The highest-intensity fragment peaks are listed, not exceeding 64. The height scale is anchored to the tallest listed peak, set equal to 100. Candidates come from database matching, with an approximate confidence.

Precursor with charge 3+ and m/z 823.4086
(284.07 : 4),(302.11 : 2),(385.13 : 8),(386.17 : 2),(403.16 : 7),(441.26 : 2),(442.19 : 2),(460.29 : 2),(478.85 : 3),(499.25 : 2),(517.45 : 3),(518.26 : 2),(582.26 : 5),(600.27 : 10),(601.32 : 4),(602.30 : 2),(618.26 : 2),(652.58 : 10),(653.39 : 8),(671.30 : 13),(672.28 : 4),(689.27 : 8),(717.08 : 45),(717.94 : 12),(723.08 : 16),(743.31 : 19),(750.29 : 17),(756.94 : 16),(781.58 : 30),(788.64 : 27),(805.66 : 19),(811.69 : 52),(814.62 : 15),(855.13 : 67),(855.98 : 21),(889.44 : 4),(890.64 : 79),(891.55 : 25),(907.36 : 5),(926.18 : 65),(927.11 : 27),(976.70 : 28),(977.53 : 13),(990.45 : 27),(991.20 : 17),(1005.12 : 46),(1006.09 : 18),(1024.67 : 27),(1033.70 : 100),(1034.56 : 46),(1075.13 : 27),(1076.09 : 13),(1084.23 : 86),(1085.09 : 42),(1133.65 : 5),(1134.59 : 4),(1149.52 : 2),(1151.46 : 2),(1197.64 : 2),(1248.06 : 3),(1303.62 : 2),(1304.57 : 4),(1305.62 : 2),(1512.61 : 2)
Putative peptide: N(deam)SVTGGTAAFEPSVDYC(cam)VVKIPR, 0.95
Precursor error: -0.5 ppm | Matched intensity: 59% | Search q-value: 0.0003 | Organism: Homo sapiens | Measured neutral mass: 2467.204 Da | Residues the ladder does not order: N1-V3, P12-R23
Assignments:
284.07: b3-H2O+
302.11: b3+
403.16: b4+
442.19: b5-H2O+
460.29: b5+
517.45: b6+
600.27: b7-H2O+
618.26: b7+
671.30: b8-H2O+
689.27: b8+
717.08: y12++
723.08: y20+++
743.31: b9-NH3+
781.58: y13++
855.13: y14++
889.44: b10-H2O+
890.64: y15++
907.36: b10+
926.18: y16++
976.70: y17++
1005.12: y18++
1024.67: y19-H2O++
1033.70: y19++
1075.13: y20-H2O++
1084.23: y20++

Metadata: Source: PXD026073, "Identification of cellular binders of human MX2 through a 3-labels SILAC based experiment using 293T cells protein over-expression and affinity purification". Species of origin: Homo sapiens. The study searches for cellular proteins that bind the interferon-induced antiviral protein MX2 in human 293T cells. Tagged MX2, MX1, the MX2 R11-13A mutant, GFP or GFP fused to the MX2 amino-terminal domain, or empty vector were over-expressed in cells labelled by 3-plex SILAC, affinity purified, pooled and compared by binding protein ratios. Sample conditions: strain: 293T; material: cell lysate; extract: streptavidin affinity purification. The digesting enzyme was trypsin. Instrument used: LTQ Orbitrap Velos. Expect fragment mass errors of up to 0.5 m/z.